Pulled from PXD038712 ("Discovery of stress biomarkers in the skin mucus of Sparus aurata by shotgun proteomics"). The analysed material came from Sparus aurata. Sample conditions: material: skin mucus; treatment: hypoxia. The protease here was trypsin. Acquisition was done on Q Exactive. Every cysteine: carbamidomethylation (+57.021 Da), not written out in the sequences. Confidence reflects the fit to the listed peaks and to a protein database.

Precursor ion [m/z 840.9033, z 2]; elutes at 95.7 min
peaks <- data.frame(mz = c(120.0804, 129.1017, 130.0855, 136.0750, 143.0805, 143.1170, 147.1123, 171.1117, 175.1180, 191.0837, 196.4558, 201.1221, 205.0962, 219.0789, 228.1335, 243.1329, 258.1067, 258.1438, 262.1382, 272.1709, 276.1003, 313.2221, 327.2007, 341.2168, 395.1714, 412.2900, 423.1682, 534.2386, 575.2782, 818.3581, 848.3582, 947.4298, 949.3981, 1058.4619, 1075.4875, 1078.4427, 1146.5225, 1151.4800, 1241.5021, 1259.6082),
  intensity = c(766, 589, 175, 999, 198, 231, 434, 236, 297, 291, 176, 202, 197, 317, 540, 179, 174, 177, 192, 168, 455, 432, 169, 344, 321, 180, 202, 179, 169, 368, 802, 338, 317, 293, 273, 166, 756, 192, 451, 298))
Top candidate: GLGLVYEMGGEGDQQK
Confidence: 0.90
Lower-ranked matches: none in contention
Modifications: none; Chemical formula: C71H113N19O26S; Calculated mass: 1679.7825 Da; Intensity explained: 42%; Bonds covered: 9 of 15; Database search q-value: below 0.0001; Species: Sparus aurata; Neutral mass: 1679.792 Da
Fragment assignments: 129.10 (y1-H2O+), 130.09 (y1-NH3+), 136.08 (Y immonium), 143.12 (a2+), 147.11 (y1+), 171.11 (b2+), 228.13 (b3+), 258.14 (y2-NH3+), 313.22 (a4+), 341.22 (b4+), 575.28 (y5+), 818.36 (y8+), 949.40 (y9+), 1078.44 (y10+), 1241.50 (y11+)